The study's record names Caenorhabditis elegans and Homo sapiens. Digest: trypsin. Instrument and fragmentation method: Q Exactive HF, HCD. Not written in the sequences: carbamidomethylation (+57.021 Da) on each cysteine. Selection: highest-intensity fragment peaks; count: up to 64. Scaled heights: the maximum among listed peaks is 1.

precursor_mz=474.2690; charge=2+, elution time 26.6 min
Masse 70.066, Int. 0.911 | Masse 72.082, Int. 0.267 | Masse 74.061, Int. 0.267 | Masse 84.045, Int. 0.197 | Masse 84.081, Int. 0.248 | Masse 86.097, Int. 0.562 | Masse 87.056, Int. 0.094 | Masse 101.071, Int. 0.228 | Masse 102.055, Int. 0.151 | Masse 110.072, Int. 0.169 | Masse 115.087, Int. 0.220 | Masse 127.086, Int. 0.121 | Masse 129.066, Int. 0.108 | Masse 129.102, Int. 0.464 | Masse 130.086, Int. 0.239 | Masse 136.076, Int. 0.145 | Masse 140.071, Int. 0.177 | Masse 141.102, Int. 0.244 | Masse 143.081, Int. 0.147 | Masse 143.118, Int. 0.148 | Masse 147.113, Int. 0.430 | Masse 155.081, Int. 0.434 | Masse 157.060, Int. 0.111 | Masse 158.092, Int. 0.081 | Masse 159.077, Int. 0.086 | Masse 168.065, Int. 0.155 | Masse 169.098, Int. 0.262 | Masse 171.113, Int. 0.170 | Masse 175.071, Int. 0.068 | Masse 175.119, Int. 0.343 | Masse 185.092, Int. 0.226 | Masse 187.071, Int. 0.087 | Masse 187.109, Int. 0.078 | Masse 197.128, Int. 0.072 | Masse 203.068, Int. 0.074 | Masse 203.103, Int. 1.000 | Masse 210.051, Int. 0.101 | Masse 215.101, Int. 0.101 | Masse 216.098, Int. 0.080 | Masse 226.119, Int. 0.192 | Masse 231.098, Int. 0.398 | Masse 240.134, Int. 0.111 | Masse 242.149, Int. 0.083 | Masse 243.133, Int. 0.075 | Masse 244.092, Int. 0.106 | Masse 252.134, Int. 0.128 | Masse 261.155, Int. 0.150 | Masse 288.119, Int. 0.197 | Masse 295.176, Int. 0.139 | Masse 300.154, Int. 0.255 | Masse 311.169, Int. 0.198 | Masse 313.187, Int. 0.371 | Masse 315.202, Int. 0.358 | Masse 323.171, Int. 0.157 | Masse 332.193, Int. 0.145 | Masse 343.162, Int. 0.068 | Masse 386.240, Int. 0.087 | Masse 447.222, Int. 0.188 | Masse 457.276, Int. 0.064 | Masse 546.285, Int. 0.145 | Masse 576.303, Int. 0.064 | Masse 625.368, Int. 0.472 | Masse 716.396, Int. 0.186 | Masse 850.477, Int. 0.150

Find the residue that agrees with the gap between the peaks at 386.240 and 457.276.
The distance between the peaks is 71.036, which fits the residue mass of alanine (A), 71.037.

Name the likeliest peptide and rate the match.
PGPAPAAAPAK (almost certain, 99%)

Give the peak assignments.
70.066  Imm-P
84.081  Imm-K-NH3
127.086  a2
129.102  y1-H2O
130.086  y1-NH3
147.113  y1
155.081  b2
226.119  int. GPA
240.134  int. APA
252.134  b3
295.176  a4
311.169  int. APAA
313.187  y7++
315.202  y3
323.171  b4
386.240  y4
457.276  y5
625.368  y7
850.477  y10

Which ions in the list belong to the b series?
b2, b3 and b4.

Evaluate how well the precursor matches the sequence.
The m/z should be 474.2691 in theory, so the error is -0.2 ppm.

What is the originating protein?
glutamate--tRNA ligase (ears-1, Q23315, Caenorhabditis elegans), residues 993 to 1003.

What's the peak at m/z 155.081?
The signal at m/z 155.081 is annotated b2: the first 2 residues (PG), charge 1+.